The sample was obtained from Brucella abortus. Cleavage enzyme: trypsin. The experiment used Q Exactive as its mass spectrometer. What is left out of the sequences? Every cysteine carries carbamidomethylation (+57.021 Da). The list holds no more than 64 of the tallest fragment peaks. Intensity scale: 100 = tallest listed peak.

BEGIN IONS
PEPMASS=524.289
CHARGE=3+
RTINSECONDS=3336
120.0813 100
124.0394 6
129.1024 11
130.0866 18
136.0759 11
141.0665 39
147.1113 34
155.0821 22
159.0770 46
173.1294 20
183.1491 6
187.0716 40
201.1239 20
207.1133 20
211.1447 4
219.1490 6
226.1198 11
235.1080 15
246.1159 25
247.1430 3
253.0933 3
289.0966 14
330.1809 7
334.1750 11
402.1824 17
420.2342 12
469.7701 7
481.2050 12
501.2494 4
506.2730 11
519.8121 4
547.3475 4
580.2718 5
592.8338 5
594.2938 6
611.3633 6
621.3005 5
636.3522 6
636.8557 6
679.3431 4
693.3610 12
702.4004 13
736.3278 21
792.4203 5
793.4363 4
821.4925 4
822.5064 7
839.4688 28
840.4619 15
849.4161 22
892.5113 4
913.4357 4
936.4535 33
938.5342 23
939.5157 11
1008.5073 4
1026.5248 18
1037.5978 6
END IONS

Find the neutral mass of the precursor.
Computed: 1569.845 Da. Method: (m/z − 1.00728) × 3.

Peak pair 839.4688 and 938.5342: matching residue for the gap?
Taking the difference yields 99.0654, in agreement with valine (V), residue mass 99.0684.

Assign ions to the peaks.
147.1113 [y1 +K] | 702.4004 [y6] | 839.4688 [y7 +H] | 420.2342 [y7^2+] | 938.5342 [y8 +V] | 469.7701 [y8^2+] | 1037.5978 [y9 +V] | 592.8338 [y10^2+ +F] | 636.3522 [y11^2+ +S] | 187.0716 [b2 +GE] | 129.1024 [y1-18] | 130.0866 [y1-17] | 159.0770 [a2] | 207.1133 [int. SF-28] | 219.1490 [int. FV-28] | 235.1080 [int. SF] | 247.1430 [int. FV] | 253.0933 [int. HD] | 334.1750 [int. SFV] | 481.2050 [int. VHDE] | 120.0813 [immonium F] | 636.8557 [y11^2+ isotope]

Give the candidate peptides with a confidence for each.
GELSFVVHDEVLVK, high, 99%
Likely co-fragmented peptide: ISIDDMLSR (2+), giving 201.1239 [b2] | 506.2730 [y4] | 621.3005 [y5] | 736.3278 [y6] | 849.4161 [y7]